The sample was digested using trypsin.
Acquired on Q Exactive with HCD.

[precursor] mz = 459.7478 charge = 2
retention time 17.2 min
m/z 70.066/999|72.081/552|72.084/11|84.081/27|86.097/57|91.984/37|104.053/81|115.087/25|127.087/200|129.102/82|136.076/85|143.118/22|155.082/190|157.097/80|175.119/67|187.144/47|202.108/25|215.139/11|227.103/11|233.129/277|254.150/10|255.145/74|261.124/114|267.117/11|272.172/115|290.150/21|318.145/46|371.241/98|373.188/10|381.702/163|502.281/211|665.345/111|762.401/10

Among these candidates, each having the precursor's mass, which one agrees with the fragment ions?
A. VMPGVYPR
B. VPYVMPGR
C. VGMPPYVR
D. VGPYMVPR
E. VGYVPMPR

VGPYMVPR, option D.

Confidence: confident, 99%
Assignments:
70.066  immonium P
72.081  immonium V
104.053  immonium M
127.087  GP-CO internal
129.102  a2
136.076  immonium Y
155.082  GP internal
157.097  b2
175.119  y1
233.129  PY-CO internal
254.150  b3
255.145  y2-NH3
261.124  PY internal
272.172  y2
318.145  GPY internal
371.241  y3
373.188  y6-NH3^2
381.702  y6^2
502.281  y4
665.345  y5
762.401  y6